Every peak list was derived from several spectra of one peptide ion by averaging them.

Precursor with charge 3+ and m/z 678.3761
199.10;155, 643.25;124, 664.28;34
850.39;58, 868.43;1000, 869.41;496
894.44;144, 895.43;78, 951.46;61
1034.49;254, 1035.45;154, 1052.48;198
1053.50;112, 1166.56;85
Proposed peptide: ALGRPNAVDGTIPEVSPALR [about even]
Fragment assignments:
y8	868.43
b9	894.44
b10	951.46
b11	1052.48
y8-H2O	850.39
b11-H2O	1034.49
y8 M+1	869.41
b9 M+1	895.43
b11-H2O M+1	1035.45
b11 M+1	1053.50

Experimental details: The sample was sourced from Zea mays. For these spectra the fragmentation method was HCD. Fragment tolerance: 0.5 m/z.